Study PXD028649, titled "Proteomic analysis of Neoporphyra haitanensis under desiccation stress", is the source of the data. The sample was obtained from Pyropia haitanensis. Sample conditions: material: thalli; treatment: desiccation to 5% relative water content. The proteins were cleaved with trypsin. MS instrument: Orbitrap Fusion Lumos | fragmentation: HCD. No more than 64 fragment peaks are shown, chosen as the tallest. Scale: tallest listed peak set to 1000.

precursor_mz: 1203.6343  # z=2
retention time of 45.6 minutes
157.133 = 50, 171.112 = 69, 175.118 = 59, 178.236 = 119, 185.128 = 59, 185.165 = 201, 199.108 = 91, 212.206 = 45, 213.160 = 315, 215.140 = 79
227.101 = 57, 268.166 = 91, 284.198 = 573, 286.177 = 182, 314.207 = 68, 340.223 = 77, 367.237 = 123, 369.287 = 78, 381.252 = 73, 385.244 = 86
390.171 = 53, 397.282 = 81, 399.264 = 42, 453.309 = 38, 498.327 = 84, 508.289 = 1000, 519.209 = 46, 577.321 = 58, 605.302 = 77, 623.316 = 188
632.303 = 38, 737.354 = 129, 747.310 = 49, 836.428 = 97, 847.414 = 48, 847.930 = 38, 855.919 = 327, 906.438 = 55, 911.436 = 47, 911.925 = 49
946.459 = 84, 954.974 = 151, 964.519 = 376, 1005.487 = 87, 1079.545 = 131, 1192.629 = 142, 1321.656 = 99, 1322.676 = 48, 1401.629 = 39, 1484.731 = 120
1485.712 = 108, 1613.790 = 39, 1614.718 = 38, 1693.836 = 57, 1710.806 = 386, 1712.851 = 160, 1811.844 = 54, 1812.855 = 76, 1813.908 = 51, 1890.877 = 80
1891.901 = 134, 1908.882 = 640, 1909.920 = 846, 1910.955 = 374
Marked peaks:
  175.118 y1 +R
  508.289 y4 +GLY
  623.316 y5 +N(+0.98)
  737.354 y6 +N
  836.428 y7 +V
  964.519 y8 +K
  1079.545 y9 +D
  1192.629 y10 +L
  1321.656 y11 +E
  1484.731 y12 +Y
  1613.790 y13 +E
  1710.806 y14 +P
  855.919 y14^2+
  906.438 y15^2+ +T
  954.974 y16^2+ +P
  1005.487 y17^2+ +T
  213.160 b2 +LV
  284.198 b3 +A
  397.282 b4 +L
  498.327 b5 +T
  1693.836 y14-NH3
  847.414 y14-NH3^2+
  1891.901 y16-NH3
  946.459 y16-NH3^2+
  185.165 a2
  369.287 a4
  157.133 int. AL-CO
  171.112 int. VA
  185.128 int. AL
  199.108 int. TP
  215.140 int. LT
  227.101 int. PE
  268.166 int. ALT-H2O
  286.177 int. ALT
  385.244 int. VALT
  519.209 int. PEYE
Peptide: LVALTPTPEYELDKVNN(+0.98)GLYR (prob. 99%)
PTMs: deamidation on N17
Molecular formula: C109H172N26O35
Calculated monoisotopic mass: 2405.2478 Da
Precursor mass error: +2.6 ppm
Share of listed intensity explained: 63%
Cleavages seen: 17 of 20
Stretches of unproven order: L1-V2, G18-Y20